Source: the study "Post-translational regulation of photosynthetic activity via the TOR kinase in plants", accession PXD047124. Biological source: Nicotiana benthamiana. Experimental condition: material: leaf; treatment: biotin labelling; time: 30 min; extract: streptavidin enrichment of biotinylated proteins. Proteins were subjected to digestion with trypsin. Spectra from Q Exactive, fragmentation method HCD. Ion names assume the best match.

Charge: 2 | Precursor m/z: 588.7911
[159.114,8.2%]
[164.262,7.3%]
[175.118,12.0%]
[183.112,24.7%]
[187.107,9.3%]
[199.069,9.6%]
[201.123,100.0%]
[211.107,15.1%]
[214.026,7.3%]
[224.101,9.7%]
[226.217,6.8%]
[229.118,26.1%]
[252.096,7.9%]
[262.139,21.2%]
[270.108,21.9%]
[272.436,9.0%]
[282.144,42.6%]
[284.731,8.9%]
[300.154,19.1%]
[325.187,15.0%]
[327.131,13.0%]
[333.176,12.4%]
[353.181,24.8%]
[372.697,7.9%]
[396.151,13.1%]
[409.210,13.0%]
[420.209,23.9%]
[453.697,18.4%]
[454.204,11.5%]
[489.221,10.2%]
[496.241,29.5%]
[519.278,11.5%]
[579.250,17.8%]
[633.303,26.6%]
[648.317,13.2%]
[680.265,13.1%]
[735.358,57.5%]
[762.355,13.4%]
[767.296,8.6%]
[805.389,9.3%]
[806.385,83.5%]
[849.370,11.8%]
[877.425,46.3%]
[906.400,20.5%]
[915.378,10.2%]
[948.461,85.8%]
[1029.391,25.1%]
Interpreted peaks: 159.114 [internal VS-CO], 187.107 [internal VS], 201.123 [a2], 211.107 [b2-H2O], 229.118 [b2], 282.144 [b3-H2O], 300.154 [b3], 333.176 [y3], 353.181 [b4-H2O], 420.209 [y4], 519.278 [y5], 648.317 [y6], 735.358 [y7], 806.385 [y8], 877.425 [y9], 948.461 [y10]
Peptide matches:
- EVAAASEVSGEK [99%]
Modified residues: none
Calculated mass: 1175.5670 Da
Mass error: +0.6 ppm
Neutral mass: 1175.568 Da
Order taken from the database: E1-V2, G10-K12